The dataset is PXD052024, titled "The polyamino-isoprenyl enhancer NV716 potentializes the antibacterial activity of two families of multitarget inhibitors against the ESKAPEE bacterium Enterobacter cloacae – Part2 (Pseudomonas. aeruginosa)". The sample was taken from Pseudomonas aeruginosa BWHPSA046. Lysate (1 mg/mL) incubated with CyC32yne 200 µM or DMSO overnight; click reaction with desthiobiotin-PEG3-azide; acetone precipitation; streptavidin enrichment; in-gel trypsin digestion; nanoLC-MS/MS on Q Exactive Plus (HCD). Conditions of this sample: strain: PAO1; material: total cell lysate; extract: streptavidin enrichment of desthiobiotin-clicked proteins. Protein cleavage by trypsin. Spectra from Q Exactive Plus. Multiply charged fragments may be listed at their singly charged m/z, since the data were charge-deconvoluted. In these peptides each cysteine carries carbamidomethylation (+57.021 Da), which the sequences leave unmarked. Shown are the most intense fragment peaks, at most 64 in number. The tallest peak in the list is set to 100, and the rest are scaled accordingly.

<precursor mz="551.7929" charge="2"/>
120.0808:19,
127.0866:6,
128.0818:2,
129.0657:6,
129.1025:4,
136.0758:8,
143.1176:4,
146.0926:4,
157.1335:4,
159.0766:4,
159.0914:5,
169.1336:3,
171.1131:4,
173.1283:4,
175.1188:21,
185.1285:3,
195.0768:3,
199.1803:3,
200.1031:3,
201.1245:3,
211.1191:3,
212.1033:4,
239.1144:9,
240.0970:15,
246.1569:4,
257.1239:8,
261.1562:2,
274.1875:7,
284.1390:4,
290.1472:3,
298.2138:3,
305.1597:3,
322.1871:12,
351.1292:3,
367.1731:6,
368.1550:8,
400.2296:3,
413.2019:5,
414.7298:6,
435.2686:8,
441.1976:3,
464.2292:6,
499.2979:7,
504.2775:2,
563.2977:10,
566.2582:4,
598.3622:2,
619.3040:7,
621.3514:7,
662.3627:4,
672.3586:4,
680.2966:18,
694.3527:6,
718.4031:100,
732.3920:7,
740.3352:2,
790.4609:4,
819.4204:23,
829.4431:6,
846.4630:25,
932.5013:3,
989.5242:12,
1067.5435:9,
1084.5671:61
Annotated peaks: 120.0808 imm(F), 159.0914 imm(W), 175.1188 y1+, 239.1144 b2-H2O+, 240.0970 b2-NH3+, 257.1239 b2+, 284.1390 int PW, 305.1597 y2-NH3+, 322.1871 y2+, 367.1731 b3-H2O+, 368.1550 b3-NH3+, 435.2686 y3+, 464.2292 b4-H2O+, 621.3514 y4+, 718.4031 y5+, 846.4630 y6+
Best hit: QQQPWLFR, 99%
Modifications: none
Error: -0.6 ppm
Intensity explained: 46%
Cleavages seen: 6 of 7
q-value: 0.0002
Organism: Pseudomonas aeruginosa
Precursor neutral mass: 1101.571 Da
Residues the ladder does not order: none